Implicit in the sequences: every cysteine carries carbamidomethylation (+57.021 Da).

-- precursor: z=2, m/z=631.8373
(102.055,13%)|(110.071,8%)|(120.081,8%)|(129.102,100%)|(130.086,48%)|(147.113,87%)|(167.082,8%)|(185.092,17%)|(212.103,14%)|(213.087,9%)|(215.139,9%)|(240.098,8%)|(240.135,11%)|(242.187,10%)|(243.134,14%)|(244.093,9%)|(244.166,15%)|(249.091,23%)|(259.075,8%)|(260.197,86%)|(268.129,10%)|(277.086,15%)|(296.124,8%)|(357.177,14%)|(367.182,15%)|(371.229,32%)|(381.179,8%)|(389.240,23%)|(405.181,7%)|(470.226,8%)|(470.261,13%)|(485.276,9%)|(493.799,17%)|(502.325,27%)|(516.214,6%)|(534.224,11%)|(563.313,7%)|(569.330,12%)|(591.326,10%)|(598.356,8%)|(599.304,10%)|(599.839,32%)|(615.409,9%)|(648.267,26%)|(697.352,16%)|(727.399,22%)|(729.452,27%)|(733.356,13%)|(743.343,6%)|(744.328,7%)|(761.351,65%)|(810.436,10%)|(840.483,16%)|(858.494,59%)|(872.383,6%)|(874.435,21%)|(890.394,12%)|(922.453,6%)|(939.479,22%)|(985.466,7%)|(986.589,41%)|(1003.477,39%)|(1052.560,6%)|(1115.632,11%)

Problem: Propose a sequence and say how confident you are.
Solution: M(+15.99)EKENILEIK
Estimated confidence: confident
Alternatives: nothing close

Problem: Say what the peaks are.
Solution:
y1 +K: 147.113
y2 +I: 260.197
y3 +E: 389.240
y4 +L: 502.325
y5 +I: 615.409
y6 +N: 729.452
y7 +E: 858.494
y8 +K: 986.589
y8++: 493.799
y9 +E: 1115.632
b2 +M(+15.99)E: 277.086
b3 +K: 405.181
b4 +E: 534.224
b5 +N: 648.267
b6 +I: 761.351
b6++: 381.179
b7 +L: 874.435
b8 +E: 1003.477
y1-H2O: 129.102
y1-NH3: 130.086
y2-H2O: 242.187
y3-H2O: 371.229
y7-H2O: 840.483
b2-CH4SO: 213.087
b2-H2O: 259.075
b4-CH4SO: 470.226
b4-H2O: 516.214
b6-CH4SO: 697.352
b6-H2O: 743.343
b6-NH3: 744.328
b7-CH4SO: 810.436
b8-CH4SO: 939.479
b8-H2O: 985.466
b9-CH4SO: 1052.560
a2: 249.091
a6: 733.356
p-CH4SO++: 599.839
LE-CO internal: 215.139
LE internal: 243.134
EN internal: 244.093
ENI internal: 357.177
ENIL internal: 470.261
KENI internal: 485.276
imm(E): 102.055

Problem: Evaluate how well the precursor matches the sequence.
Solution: The deviation from the calculated m/z of 631.8367 is +1.0 ppm.

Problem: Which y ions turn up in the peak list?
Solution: y1, y2, y3, y4, y5, y6, y7, y8 and y9.